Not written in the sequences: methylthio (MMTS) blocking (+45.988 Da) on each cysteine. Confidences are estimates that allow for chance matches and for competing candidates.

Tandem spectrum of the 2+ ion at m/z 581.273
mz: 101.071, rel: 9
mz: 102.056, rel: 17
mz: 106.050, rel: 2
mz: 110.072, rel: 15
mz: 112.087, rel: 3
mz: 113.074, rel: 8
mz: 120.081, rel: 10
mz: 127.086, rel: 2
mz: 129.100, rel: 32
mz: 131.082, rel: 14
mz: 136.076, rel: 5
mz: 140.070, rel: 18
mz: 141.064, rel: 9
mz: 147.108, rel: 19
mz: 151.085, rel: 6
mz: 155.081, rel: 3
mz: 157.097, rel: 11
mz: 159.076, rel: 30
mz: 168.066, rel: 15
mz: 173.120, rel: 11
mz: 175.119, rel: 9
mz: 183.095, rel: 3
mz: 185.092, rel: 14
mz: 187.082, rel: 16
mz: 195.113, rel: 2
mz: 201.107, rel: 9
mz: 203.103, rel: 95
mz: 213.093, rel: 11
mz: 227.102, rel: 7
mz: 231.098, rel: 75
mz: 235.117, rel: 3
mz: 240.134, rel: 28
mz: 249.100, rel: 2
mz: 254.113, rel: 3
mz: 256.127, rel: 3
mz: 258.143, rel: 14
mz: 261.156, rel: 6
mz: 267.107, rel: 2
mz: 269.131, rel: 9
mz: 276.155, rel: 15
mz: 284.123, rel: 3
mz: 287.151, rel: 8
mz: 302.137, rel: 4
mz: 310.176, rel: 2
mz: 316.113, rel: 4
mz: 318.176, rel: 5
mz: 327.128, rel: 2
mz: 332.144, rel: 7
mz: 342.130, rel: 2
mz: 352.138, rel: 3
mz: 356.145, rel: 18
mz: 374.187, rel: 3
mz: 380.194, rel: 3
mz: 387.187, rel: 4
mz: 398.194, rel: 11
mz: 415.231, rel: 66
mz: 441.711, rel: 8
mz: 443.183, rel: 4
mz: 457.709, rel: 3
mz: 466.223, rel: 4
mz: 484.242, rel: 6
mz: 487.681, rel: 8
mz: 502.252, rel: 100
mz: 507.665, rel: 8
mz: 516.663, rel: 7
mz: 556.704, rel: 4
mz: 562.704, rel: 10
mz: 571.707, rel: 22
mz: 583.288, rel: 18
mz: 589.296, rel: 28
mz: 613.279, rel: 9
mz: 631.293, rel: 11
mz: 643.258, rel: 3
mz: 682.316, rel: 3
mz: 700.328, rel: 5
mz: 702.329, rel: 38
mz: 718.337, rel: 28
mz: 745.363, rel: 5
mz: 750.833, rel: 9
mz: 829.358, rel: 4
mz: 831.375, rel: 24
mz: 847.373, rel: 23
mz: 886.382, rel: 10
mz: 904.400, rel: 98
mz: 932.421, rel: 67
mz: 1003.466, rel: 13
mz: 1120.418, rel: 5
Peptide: GTVGEESSPGNK, secure, 99%
PTMs: none
Calculated monoisotopic mass: 1160.5309 Da
Matched intensity: 32%
Cleavages seen: 8 of 11
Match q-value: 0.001
Source protein: WDFY family member 4 (WDFY4, A0A8V0Z5Y1)
Protein positions: 3124-3135
Organism: Gallus gallus
Precursor neutral mass: 1160.531 Da
Peak labels: E immonium = 102.056; a2 = 131.082; b2-H2O = 141.064; b2 = 159.076; b3-H2O = 240.134; b3 = 258.143; y2 = 261.156; int(GEE) = 316.113; y3 = 318.176; int(TVGE) = 387.187; y4 = 415.231; y5-H2O = 484.242; y6 = 589.296; y7-H2O = 700.328; y7 = 718.337; y8-H2O = 829.358; y8 = 847.373; y9-H2O = 886.382; y9 = 904.400; y10 = 1003.466

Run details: The sample was obtained from Gallus gallus. The sample: strain: specific-pathogen-free White Leghorn; material: spleen; time: 4 days post-infection. The enzyme used for digestion was trypsin. Instrument used: Q Exactive.